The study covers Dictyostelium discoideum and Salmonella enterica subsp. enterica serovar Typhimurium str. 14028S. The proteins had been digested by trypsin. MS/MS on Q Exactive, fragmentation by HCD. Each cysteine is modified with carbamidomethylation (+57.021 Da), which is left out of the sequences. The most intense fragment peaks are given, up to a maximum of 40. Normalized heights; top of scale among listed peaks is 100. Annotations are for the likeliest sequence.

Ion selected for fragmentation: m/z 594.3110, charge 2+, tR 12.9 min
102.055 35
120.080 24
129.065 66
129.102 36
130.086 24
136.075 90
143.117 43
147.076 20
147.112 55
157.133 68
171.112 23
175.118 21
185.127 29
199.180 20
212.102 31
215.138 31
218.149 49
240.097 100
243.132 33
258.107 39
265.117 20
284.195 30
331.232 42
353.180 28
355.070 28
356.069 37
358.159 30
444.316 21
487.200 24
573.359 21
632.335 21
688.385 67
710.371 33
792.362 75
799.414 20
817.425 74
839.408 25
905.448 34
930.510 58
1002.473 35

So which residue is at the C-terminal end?
It is lysine (K).

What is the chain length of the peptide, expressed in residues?
10 residues long.

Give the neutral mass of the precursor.
The neutral mass is 1186.607 Da, from (m/z − 1.00728) × 2.

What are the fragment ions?
y1 (147.112), y2 (218.149), y3 (331.232), y4 (444.316), y5 (573.359), y6 (688.385), y7 (817.425), y8 (930.510), b2 (258.107), y1-H2O (129.102), y1-NH3 (130.086), y7-H2O (799.414), b2-H2O (240.097), b3-H2O (353.180), a1 (102.055), internal LA-CO (157.133), internal LA (185.127), internal LE-CO (215.138), internal LE (243.132), internal LED (358.159), internal LEDE (487.200)

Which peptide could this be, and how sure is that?
EQLEDEILAK - secure
Likely interfering peptide: GILICTDVAAR, 2+, precursor 594.82. Ions: b2 (171.112), y1 (175.118), b3 (284.195), y6 (632.335), y7 (792.362), y8 (905.448)